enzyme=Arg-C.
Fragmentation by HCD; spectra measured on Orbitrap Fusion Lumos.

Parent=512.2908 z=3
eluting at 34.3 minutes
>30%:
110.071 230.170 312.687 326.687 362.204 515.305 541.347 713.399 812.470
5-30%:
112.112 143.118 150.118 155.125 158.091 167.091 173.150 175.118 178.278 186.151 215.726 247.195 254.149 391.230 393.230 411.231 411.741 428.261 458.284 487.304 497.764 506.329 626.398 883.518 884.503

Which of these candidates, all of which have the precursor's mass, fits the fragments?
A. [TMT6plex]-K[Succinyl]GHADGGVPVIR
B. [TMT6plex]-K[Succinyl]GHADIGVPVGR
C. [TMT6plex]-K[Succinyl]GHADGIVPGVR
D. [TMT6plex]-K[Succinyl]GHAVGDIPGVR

Answer: D, [TMT6plex]-K[Succinyl]GHAVGDIPGVR.

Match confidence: 90%
Peaks accounted for: {"175.118": "y1 +R", "428.261": "y4 +PGV", "541.347": "y5 +I", "713.399": "y7 +GD", "812.470": "y8 +V", "883.518": "y9 +A", "458.284": "b1 +[TMT6plex]-K[Succinyl]", "515.305": "b2 +G", "326.687": "b3^2 +H", "362.204": "b4^2 +A", "411.741": "b5^2 +V", "497.764": "b7^2 +GD", "158.091": "y1-NH3", "411.231": "y4-NH3", "487.304": "a2", "254.149": "PGV internal", "110.071": "imm H", "230.170": "intact tag"}